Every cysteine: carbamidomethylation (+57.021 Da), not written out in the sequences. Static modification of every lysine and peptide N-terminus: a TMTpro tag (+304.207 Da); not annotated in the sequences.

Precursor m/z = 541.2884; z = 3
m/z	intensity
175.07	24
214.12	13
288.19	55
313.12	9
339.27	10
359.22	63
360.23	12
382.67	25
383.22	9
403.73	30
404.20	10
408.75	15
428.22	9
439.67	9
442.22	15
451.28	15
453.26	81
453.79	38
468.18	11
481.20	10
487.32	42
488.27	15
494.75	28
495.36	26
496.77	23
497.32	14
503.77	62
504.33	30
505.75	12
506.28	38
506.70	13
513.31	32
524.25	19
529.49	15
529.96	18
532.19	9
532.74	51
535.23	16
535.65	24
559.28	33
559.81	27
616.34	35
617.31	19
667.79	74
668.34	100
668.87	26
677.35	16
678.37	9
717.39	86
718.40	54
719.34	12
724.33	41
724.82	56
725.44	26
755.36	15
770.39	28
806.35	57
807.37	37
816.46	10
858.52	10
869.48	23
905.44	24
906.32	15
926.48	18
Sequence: GWEEVTEQAIR
Probability: 0.99
Theoretical neutral mass: 1620.8432 Da | Mass error: +0.1 ppm | Explained intensity: 47% | Bonds covered: 8 of 10 | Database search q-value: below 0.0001
Annotated peaks: 717.39 is y6+; 453.26 is b5++; 667.79 is b9++; 359.22 is y3+; 503.77 is b6++; 806.35 is b4+; 724.82 is b10++; 288.19 is y2+; 487.32 is y4+; 807.37 is b4+ iso1; 616.34 is y5+; 559.28 is b7-H2O++; 494.75 is b6-H2O++; 905.44 is b5+; 175.07 is y1+; 677.35 is b3+; 906.32 is b5+ iso1; 408.75 is y7++; 488.27 is y4+ iso1; 360.23 is y3+ iso1; 816.46 is y7+

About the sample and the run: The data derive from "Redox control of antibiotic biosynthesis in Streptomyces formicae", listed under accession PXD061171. The sample is from Streptomyces formicae. Digestion was done with trypsin. Instrument used: Orbitrap Eclipse. Fragmentation used: CID. Low-resolution MS/MS; allow 0.5 m/z on fragment masses.